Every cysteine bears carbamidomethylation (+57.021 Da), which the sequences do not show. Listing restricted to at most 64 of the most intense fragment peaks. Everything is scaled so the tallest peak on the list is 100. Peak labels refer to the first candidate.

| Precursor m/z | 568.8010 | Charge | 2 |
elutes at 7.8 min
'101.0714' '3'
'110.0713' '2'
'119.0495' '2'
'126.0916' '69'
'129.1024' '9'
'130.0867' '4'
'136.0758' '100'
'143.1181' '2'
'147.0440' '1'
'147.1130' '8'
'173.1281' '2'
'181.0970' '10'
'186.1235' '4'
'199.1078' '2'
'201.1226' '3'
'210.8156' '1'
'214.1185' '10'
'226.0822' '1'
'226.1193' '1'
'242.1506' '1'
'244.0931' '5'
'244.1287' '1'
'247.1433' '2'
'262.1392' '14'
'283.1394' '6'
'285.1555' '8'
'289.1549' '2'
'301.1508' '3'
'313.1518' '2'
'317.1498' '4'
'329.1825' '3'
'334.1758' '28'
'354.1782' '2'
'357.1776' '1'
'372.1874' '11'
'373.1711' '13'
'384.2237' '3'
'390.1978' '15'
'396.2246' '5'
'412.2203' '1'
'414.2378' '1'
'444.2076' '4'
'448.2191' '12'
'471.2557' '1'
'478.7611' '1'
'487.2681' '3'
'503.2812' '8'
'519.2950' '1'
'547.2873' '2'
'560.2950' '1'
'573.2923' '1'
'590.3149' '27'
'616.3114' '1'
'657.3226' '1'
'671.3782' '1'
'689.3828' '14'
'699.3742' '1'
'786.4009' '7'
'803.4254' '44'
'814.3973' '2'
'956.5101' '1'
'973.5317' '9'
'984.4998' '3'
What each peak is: 136.0758 [imm. Y], 126.0916 [imm. K(ac)-NH3], 803.4254 [y7], 334.1758 [b2], 590.3149 [y5], 390.1978 [y3], 262.1392 [y2], 689.3828 [y6], 373.1711 [y3-NH3], 448.2191 [b3], 372.1874 [y3-H2O], 214.1185 [internal NV], 973.5317 [y8], 129.1024 [y1-H2O], 503.2812 [y4], 285.1555 [internal K[+42.0106]N], 147.1130 [y1], 786.4009 [y7-NH3], 283.1394 [internal NVS-H2O], 244.0931 [internal QD], 317.1498 [b2-NH3], 130.0867 [y1-NH3], 186.1235 [internal NV-CO], 444.2076 [internal SIQD], 301.1508 [internal NVS], 384.2237 [internal K[+42.0106]NV], 329.1825 [internal SIQ], 101.0714 [imm. Q], 487.2681 [y8(2+)], 201.1226 [internal SI], 143.1181 [imm. K(ac)], 547.2873 [b4], 173.1281 [internal SI-CO], 242.1506 [internal IQ], 244.1287 [y2-H2O], 956.5101 [y8-NH3], 357.1776 [internal IQD], 519.2950 [a4], 478.7611 [y8-NH3(2+)], 573.2923 [y5-NH3], 414.2378 [internal NVSI], 616.3114 [b5-H2O], 671.3782 [y6-H2O], 471.2557 [internal K[+42.0106]NVS]
Best hit: YK[+42.0106]NVSIQDK
Posterior probability: 99%
Competing matches: -
PTMs: acetylation on K2
Precursor error: +0.1 ppm
Explained intensity: 91%
Precursor neutral mass: 1135.587 Da
Stretches of unproven order: none

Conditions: The sample is from Streptomyces coelicolor. Conditions of this sample: strain: M145; material: mycelium cells; medium: TSB with 50 mM glucose; time: log phase, 2 days. Protease used: trypsin. Note that the data were acquired on Q Exactive HF-X with HCD fragmentation.